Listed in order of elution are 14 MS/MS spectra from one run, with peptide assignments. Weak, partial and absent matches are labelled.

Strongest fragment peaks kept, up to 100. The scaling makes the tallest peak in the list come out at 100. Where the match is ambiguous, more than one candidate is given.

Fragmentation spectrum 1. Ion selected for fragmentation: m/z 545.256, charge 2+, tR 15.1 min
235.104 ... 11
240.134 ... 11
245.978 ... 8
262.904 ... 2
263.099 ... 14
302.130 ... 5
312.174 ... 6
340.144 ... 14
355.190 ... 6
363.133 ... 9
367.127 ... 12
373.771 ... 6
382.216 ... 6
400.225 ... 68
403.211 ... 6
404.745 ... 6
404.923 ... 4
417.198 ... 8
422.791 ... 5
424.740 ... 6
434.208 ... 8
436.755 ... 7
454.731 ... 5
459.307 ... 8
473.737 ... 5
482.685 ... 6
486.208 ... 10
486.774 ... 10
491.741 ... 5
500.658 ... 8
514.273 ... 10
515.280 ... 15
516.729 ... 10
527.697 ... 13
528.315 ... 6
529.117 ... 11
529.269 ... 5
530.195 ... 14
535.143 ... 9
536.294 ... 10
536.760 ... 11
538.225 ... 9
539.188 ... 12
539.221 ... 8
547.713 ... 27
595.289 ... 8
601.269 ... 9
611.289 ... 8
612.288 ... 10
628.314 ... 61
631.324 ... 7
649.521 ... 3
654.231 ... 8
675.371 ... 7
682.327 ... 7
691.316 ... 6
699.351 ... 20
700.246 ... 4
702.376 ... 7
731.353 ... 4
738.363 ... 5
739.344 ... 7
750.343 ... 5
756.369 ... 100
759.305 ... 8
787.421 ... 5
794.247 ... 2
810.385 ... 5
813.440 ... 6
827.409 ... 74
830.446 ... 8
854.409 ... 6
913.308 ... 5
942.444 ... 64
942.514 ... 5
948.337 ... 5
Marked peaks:
400.225: y3 +PQR
514.273: y4 +N
628.314: y5 +N
699.351: y6 +A
756.369: y7 +G
827.409: y8 +A
942.444: y9 +D
263.099: b2 +FD
382.216: y3-H2O
611.289: y5-NH3
682.327: y6-NH3
739.344: y7-NH3
810.385: y8-NH3
235.104: a2
Best match: FDAGANNPQR
Match confidence: very high, 99%
Elemental formula: C45H68N16O16; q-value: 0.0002

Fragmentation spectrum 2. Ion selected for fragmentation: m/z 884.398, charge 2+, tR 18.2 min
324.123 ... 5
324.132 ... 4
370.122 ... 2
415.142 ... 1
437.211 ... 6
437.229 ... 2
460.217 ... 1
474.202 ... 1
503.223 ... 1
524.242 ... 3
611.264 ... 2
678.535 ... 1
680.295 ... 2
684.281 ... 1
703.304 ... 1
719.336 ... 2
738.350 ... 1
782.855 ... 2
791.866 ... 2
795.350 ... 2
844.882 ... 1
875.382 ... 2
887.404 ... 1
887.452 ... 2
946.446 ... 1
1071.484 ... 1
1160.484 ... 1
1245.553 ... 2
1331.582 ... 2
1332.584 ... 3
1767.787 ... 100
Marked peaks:
795.350: y8
1331.582: y13
324.132: b3 +DAH
437.211: b4 +L
524.242: b5 +S
611.264: b6 +S
460.217: y4-NH3
782.855: y15-NH3^2+
680.295: b7-H2O
875.382: parent-H2O^2+
1767.787: parent
Best match: DAHLSSSQFSSGSQSSR
Match confidence: high, 90%
Elemental formula: C70H110N24O30; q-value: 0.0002

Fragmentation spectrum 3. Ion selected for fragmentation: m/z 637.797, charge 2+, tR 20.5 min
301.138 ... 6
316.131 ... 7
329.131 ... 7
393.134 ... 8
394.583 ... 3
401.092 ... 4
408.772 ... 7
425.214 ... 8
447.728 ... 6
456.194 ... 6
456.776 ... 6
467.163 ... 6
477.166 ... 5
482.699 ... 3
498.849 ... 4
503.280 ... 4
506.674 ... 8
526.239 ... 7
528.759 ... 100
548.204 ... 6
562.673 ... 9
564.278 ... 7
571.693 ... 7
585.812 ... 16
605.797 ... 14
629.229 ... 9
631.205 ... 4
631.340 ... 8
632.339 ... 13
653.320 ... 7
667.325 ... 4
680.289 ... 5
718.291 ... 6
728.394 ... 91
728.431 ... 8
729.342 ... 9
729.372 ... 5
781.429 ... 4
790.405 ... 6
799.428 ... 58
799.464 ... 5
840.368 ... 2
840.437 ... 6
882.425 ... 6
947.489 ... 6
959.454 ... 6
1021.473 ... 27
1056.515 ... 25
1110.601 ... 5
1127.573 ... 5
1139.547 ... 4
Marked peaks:
503.280: y5
631.340: y7 +GA
728.394: y8 +P
799.428: y9 +A
959.454: y10 +C[Carbamidomethyl]
1056.515: y11 +P
528.759: y11^2+
564.278: y12^2+ +A
316.131: b3 +M[Oxidation]AP
781.429: y9-H2O
605.797: parent-CH4SO^2+
Best match: M[Oxidation]APC[Carbamidomethyl]APGAIGDAK
Match confidence: very high, 99%
Elemental formula: C52H87N15O18S2; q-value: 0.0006

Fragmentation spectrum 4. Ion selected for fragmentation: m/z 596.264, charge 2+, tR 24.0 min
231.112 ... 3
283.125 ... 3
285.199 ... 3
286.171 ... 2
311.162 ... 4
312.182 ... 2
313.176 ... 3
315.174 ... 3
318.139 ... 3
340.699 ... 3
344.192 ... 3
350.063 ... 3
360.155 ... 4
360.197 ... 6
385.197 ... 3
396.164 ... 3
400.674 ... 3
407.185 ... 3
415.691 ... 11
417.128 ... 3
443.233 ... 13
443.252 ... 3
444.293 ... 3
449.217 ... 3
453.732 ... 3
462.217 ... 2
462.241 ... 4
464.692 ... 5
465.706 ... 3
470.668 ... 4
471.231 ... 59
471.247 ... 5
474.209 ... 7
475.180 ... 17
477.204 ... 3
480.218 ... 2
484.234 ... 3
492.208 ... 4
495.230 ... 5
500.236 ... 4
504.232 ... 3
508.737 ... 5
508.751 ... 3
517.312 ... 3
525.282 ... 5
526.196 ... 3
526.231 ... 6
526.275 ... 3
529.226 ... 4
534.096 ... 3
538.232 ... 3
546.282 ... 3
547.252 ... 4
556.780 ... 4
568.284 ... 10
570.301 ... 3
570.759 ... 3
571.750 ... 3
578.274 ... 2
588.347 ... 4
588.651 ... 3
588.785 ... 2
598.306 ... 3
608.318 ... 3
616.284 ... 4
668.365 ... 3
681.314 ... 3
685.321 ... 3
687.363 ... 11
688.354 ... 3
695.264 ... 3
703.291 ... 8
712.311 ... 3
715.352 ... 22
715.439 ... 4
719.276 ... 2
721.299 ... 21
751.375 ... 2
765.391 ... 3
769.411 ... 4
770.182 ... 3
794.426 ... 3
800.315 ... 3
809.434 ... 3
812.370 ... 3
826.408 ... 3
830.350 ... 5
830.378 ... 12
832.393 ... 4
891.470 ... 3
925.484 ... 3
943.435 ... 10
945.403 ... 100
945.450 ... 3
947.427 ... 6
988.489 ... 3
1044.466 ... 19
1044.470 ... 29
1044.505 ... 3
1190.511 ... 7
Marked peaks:
721.299: y6
471.231: b4
568.284: b5 +P
715.352: b6 +F
830.378: b7 +D
415.691: b7^2+
945.403: b8 +D
1044.470: b9 +V
703.291: y6-H2O
812.370: b7-H2O
464.692: b8-NH3^2+
315.174: a3
443.233: a4
360.155: internal PFD
475.180: internal PFDD
Best match: GREQPFDDVE
Match confidence: very high, 99%
Elemental formula: C50H74N14O20; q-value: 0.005

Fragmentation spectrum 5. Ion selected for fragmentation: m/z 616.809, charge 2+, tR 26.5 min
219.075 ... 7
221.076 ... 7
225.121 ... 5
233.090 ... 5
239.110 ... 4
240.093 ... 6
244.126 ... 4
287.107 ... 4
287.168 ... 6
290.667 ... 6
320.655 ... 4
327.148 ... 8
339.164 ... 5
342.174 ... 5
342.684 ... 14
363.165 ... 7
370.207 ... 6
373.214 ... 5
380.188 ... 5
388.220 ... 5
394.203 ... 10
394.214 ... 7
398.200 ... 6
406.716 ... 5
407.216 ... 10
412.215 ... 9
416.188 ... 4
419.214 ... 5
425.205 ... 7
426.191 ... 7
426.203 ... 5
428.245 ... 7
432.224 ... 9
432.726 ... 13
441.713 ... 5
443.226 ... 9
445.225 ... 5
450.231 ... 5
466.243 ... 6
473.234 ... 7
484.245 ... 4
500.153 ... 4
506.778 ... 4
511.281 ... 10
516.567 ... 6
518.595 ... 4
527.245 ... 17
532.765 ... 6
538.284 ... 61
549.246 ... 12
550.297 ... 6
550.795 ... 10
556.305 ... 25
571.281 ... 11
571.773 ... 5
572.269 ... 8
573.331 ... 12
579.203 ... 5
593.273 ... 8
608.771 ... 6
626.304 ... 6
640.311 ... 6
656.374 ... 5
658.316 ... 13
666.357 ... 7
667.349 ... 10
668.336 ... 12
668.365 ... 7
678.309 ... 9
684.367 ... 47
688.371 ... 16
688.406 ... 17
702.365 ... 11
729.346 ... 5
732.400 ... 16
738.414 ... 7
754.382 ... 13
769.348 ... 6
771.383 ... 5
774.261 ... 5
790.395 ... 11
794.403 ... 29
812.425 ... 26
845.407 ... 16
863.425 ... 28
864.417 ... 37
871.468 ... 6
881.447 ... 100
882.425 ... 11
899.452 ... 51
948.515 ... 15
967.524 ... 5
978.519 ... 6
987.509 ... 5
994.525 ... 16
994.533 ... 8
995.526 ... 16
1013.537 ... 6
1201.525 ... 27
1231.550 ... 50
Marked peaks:
221.076: y2 +SD
549.246: y5 +QSI
790.395: y7 +LQ
443.226: b4
556.305: b5 +L
684.367: b6 +Q
812.425: b7 +Q
899.452: b8 +S
225.121: b2-NH3
426.203: b4-NH3
666.357: b6-H2O
667.349: b6-NH3
794.403: b7-H2O
881.447: b8-H2O
882.425: b8-NH3
994.533: b9-H2O
995.526: b9-NH3
656.374: a6
370.207: internal LQQ
Best match: QISNLQQSISD
Match confidence: very high, 99%
Elemental formula: C50H85N15O21; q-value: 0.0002

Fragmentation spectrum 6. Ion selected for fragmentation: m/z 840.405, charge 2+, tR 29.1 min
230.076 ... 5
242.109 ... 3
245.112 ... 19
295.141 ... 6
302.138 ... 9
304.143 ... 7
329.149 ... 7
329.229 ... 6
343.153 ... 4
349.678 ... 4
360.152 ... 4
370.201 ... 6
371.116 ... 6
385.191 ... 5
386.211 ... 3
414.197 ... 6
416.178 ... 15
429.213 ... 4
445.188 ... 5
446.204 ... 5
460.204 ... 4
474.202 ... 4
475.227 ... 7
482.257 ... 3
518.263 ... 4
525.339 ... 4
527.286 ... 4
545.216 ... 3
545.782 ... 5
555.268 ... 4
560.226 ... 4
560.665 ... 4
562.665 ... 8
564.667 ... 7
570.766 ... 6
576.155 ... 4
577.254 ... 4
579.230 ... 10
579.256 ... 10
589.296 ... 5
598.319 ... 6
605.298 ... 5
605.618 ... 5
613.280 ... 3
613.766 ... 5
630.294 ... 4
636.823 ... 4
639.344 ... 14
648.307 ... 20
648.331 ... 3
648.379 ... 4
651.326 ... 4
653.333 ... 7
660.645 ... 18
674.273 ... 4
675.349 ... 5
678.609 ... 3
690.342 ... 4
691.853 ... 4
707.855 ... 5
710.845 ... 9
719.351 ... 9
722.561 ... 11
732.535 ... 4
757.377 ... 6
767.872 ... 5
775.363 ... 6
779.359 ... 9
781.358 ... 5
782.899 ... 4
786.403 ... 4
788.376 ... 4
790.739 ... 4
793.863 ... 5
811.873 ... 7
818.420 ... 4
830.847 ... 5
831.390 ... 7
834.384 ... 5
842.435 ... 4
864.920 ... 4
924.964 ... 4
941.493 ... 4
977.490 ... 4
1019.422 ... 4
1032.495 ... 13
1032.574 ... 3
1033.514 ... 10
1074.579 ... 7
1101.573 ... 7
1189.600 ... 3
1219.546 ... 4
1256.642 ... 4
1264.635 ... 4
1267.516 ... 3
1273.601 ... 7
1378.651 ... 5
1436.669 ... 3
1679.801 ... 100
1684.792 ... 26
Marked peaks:
245.112: y2 +PE
302.138: y3 +G
416.178: y5 +GG
579.230: y6 +Y
779.359: y8 +SL
1032.495: y11 +PGV
648.307: b5
1101.573: b10
1264.635: b11 +Y
1378.651: b13 +GG
636.823: y13-NH3^2+
474.202: b4-H2O
630.294: b5-H2O
831.390: parent-H2O^2+
1679.801: parent
Best match: FDQTRPGVSLYGGGPE
Match confidence: moderate, 70%

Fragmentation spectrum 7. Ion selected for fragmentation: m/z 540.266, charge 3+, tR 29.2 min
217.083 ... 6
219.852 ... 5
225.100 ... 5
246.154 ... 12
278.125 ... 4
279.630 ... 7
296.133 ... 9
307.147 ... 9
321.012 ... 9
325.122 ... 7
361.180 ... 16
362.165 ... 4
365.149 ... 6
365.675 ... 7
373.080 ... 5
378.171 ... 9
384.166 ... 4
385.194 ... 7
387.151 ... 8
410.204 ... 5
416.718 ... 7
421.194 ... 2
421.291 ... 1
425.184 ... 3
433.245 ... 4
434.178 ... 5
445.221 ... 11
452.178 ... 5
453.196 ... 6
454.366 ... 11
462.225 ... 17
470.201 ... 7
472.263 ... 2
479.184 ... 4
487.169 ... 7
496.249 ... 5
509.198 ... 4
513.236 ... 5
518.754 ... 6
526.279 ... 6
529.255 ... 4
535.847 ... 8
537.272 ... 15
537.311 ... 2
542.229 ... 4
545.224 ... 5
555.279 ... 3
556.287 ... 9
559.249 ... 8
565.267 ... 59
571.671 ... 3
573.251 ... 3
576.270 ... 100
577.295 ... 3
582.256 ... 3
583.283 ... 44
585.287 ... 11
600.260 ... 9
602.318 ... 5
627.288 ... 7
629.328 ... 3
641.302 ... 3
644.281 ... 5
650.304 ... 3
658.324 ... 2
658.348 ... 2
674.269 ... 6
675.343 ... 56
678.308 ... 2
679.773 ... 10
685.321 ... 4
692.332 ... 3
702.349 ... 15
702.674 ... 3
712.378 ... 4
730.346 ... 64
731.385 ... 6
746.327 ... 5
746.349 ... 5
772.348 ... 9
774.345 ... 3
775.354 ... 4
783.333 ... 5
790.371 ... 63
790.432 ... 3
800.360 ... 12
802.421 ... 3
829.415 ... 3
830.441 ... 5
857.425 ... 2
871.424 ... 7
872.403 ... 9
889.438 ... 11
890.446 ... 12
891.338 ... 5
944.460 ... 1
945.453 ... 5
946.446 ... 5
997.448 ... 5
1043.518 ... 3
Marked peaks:
246.154: y2 +AR
361.180: y3 +D
462.225: y4 +T
576.270: y5 +N
675.343: y6 +V
790.371: y7 +D
889.438: y8 +V
445.221: y8^2+
518.754: y9^2+ +F
225.100: b2 +SH
296.133: b3 +A
470.201: b5 +SS
583.283: b6 +L
730.346: b7 +F
365.675: b7^2+
829.415: b8 +V
944.460: b9 +D
1043.518: b10 +V
559.249: y5-NH3
279.630: y5-H2O^2+
658.324: y6-NH3
772.348: y7-H2O
871.424: y8-H2O
872.403: y8-NH3
278.125: b3-H2O
565.267: b6-H2O
678.308: b13-H2O^2+
217.083: internal TD
890.446: y8 13C
Best match: SHASSLFVDVNTDAR
Match confidence: very high, 99%
Elemental formula: C68H107N21O25; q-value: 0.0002

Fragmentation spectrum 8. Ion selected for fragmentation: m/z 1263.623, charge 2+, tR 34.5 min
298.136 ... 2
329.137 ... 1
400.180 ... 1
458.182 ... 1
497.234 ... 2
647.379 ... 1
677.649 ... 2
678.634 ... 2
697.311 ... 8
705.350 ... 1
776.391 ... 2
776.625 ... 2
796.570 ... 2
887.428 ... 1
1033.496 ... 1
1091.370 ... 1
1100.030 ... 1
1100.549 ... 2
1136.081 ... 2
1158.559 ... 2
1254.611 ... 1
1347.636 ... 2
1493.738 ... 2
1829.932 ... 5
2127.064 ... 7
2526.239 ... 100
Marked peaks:
1493.738: y15
1829.932: y19
2127.064: y22 +PAE
400.180: b5
497.234: b6 +P
697.311: b8 +AE
1033.496: b12
1254.611: parent-H2O^2+
2526.239: parent
Best match: DAAAAPAEPAPAPAPAPPSDDSLADLK
Match confidence: low, 60%

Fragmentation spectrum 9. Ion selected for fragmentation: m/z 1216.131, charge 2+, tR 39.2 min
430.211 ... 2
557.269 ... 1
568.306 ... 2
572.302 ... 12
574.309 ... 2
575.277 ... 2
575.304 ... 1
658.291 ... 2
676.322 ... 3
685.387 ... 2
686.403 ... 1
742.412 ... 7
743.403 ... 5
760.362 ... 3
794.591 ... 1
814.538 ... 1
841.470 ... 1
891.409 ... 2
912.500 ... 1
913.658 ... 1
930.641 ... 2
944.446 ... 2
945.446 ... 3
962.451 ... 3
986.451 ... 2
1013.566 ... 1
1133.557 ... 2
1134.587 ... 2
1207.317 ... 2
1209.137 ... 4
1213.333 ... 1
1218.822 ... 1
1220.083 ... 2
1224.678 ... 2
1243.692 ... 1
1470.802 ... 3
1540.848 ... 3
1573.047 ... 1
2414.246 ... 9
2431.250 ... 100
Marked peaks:
572.302: y6
685.387: y7 +I
742.412: y8 +G
841.470: y9 +V
912.500: y10 +A
1013.566: y11 +T
1540.848: y17
575.277: b5
676.322: b6 +T
891.409: b8 +TN
962.451: b9 +A
1224.678: y13-H2O
557.269: b5-H2O
760.362: b7-NH3
944.446: b9-H2O
945.446: b9-NH3
Best match: EAVFQTTNAGLGQTTAVGIGGDPVK
Match confidence: high, 90%
Elemental formula: C105H171N29O37; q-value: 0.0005

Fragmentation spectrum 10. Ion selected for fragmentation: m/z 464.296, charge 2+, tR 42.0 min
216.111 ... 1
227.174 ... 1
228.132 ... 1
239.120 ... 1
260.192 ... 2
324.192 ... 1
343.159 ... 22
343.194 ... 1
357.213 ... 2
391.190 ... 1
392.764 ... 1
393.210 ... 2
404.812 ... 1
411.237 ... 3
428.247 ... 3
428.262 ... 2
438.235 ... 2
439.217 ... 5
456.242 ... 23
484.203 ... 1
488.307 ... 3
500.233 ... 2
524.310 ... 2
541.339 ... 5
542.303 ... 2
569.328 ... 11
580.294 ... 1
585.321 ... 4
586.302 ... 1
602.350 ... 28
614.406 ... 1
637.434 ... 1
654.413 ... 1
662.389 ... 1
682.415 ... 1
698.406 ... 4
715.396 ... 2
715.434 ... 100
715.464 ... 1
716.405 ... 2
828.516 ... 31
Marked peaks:
488.307: y4
602.350: y5 +N
715.434: y6 +I
828.516: y7 +L
585.321: y5-NH3
698.406: y6-NH3
227.174: internal LI
228.132: internal IN
343.159: internal IND
456.242: internal LIND
Best match: VLINDLLK
Match confidence: very high, 99%
Elemental formula: C43H78N10O12; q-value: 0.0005

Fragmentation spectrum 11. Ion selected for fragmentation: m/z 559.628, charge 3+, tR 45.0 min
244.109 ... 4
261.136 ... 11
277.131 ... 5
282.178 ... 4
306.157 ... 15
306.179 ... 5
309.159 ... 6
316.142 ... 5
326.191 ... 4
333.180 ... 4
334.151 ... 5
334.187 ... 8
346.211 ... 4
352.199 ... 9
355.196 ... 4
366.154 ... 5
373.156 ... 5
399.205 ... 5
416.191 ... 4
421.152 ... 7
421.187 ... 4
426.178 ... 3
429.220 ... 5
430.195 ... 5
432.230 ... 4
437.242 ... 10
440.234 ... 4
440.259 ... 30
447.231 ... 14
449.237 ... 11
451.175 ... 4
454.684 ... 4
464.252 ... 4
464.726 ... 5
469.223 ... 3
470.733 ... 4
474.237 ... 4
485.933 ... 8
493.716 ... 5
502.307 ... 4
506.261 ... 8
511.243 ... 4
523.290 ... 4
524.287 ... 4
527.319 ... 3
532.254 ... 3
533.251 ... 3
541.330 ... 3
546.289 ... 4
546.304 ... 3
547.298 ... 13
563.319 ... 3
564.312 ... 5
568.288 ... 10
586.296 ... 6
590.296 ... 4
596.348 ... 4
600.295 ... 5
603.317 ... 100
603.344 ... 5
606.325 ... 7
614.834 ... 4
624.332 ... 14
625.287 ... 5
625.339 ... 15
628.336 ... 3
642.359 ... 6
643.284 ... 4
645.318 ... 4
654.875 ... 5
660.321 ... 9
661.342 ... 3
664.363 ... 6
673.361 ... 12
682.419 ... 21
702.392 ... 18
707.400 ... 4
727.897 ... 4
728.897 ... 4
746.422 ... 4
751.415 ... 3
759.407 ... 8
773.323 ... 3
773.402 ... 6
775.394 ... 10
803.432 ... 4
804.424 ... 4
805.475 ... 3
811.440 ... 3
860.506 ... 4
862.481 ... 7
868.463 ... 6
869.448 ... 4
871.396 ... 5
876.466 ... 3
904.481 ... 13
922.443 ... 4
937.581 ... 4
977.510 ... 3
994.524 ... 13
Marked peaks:
447.231: y4
546.304: y5 +V
603.317: y6 +G
702.392: y7 +V
803.432: y8 +T
904.481: y9 +T
334.151: b2 +WF
532.254: b4 +PT
660.321: b5 +Q
773.402: b6 +L
429.220: y4-H2O
586.296: y6-NH3
564.312: y11-H2O^2+
614.834: y12-H2O^2+
316.142: b2-H2O
643.284: b5-NH3
306.157: a2
474.237: internal FPTQ
Best match: WFPTQLTTVGVNASR
Match confidence: very high, 99%
Elemental formula: C76H117N21O22; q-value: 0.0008

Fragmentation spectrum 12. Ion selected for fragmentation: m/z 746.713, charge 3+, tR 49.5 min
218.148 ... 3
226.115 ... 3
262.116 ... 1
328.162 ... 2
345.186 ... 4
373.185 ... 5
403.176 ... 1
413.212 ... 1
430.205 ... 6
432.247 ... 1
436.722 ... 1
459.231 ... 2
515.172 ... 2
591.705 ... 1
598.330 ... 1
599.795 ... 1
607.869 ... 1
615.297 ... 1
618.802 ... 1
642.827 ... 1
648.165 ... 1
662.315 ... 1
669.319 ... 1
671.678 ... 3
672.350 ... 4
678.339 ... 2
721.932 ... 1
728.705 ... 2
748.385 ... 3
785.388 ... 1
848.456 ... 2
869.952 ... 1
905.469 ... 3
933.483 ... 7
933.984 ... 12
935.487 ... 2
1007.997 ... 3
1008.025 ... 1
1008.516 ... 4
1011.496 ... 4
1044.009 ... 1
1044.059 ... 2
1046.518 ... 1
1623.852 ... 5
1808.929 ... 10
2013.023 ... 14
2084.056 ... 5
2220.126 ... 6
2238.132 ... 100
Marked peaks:
218.148: y2 +AK
432.247: y4 +VD
1623.852: y16
1808.929: y19 +GGA
933.483: y20^2+ +G
2013.023: y21 +F
671.678: y21^3+
2084.056: y22 +A
226.115: b3 +GPA
373.185: b4 +F
430.205: b5 +G
615.297: b8 +GGA
785.388: b10 +GL
1046.518: b23^2+
669.319: y13-NH3^2+
1008.516: b13-H2O
2238.132: parent
262.116: internal FGG
933.984: y20^2+ 13C
Best match: GPAFGGGAGLVAAC[Carbamidomethyl]DHALALVDAK
Match confidence: high, 90%
Elemental formula: C98H156N28O30S; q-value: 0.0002

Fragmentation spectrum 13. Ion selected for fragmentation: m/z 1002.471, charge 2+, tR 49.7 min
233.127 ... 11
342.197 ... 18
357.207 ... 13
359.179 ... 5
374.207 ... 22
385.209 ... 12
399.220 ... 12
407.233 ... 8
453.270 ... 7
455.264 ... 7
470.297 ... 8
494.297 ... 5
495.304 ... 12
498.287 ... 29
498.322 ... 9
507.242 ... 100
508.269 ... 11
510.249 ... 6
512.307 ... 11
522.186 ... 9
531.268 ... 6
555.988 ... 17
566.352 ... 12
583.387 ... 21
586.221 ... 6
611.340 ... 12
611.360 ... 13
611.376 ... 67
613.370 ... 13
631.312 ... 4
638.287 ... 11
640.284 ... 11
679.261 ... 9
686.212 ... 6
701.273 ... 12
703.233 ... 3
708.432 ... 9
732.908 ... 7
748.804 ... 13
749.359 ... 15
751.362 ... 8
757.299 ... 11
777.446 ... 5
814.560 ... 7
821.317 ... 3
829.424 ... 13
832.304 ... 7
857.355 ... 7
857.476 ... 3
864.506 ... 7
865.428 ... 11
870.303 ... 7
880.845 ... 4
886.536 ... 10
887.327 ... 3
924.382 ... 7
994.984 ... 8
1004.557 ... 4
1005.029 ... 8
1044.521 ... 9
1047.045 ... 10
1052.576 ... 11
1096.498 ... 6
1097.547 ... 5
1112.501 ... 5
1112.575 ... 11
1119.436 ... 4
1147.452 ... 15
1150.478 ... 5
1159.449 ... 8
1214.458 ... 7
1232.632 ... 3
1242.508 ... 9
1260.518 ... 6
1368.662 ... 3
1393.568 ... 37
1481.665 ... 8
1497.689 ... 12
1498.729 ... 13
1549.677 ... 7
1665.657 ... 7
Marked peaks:
507.242: y4
638.287: y5 +M
924.382: y8 +DGN
1393.568: y13
1549.677: y15 +GV
512.307: b5
611.376: b6 +V
708.432: b7 +P
1497.689: b15
494.297: b5-H2O
777.446: b8-H2O
374.207: internal PYL
385.209: internal IDGV
399.220: internal LIDG
Best match: LLIDGVPSNGNDGNMPYLD
Match confidence: high, 90%
Elemental formula: C86H134N22O31S; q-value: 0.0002

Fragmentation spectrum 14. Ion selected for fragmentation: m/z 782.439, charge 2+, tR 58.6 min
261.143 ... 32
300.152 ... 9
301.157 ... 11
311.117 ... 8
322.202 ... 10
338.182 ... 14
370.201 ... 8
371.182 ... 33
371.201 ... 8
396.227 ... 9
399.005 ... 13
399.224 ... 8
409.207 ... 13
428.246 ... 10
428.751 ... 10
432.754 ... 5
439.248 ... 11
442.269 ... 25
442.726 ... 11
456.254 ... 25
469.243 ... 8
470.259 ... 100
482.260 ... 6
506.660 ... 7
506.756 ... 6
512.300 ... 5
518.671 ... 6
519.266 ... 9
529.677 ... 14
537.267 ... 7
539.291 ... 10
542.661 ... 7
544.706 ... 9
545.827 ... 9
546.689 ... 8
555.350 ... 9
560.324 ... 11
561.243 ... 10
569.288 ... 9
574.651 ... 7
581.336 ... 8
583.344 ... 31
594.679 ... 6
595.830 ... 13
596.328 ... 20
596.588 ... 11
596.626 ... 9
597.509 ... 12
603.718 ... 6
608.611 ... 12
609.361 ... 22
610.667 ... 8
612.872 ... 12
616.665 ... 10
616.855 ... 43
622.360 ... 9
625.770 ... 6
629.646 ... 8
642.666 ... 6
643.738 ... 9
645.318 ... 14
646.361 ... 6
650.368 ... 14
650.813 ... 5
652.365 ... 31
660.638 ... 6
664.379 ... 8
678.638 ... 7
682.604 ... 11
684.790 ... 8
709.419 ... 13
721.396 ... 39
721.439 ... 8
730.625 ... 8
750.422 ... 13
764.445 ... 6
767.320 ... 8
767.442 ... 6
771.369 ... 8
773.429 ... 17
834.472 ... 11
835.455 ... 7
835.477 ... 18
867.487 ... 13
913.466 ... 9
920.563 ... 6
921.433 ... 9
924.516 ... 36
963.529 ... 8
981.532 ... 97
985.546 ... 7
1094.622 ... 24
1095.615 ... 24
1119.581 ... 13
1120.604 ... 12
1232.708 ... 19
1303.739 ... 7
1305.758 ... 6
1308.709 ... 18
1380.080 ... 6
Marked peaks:
261.143: y2 +LE
867.487: y8
924.516: y9 +G
981.532: y10 +G
1094.622: y11 +L
1308.709: y13 +DV
470.259: b5
583.344: b6 +L
1232.708: b13
616.855: b13^2+
1303.739: b14 +A
652.365: b14^2+
963.529: y10-H2O
482.260: y10-H2O^2+
622.360: b7-H2O
555.350: a6
773.429: parent-H2O^2+
300.152: internal LAD
399.224: internal LADV
Best match: ALADVLGGTLHALALE
Match confidence: high, 90%
Elemental formula: C70H118N18O22; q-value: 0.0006

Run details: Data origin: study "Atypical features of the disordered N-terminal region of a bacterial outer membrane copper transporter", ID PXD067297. The sample under study is from Caulobacter vibrioides NA1000. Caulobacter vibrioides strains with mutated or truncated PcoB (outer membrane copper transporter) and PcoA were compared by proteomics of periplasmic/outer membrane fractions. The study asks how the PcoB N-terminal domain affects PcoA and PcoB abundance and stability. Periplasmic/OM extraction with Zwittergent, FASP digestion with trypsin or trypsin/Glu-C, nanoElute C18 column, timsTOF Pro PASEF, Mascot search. Sample details: strain: NA1000; medium: PYE. Proteins were proteolysed with trypsin. Spectra from timsTOF Pro.